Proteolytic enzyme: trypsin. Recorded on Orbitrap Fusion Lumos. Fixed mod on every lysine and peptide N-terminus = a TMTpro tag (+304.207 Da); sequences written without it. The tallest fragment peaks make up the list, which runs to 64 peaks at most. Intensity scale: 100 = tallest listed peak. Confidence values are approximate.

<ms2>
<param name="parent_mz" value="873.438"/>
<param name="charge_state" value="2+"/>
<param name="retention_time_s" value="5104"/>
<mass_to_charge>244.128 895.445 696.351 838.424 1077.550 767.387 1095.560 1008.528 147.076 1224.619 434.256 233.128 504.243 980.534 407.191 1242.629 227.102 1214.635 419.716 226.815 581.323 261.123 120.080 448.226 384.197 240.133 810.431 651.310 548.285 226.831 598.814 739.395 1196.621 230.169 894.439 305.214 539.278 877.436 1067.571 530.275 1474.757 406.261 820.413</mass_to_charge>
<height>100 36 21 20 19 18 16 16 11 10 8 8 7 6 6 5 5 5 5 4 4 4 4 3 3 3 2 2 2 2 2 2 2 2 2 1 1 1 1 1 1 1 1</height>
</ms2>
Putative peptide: EFDAAGISFPYPQ
Reliability: 99%
Modifications: only the fixed ones
Formula: C76[13C]7H117N15[15N]2O24
Explained intensity: 91%
Cleavages seen: 12 of 12
Cleavage: one end was not made by the enzyme
Residues the ladder does not order: none
Peak assignments:
* 244.128 = y(2)
* 895.445 = b(6)
* 696.351 = b(3)
* 838.424 = b(5)
* 1077.550 = b(8)-H2O
* 767.387 = b(4)
* 1095.560 = b(8)
* 1008.528 = b(7)
* 147.076 = y(1)
* 1224.619 = b(9)-H2O
* 434.256 = b(1)
* 233.128 = int PY-CO
* 504.243 = y(4)
* 980.534 = a(7)
* 407.191 = y(3)
* 1242.629 = b(9)
* 227.102 = y(2)-NH3
* 1214.635 = a(9)
* 581.323 = b(2)
* 261.123 = int PY
* 120.080 = immonium F
* 810.431 = a(5)
* 651.310 = y(5)
* 739.395 = a(4)
* 305.214 = cleaved tag
* 877.436 = b(6)-H2O
* 1067.571 = a(8)
* 406.261 = a(1)
* 820.413 = b(5)-H2O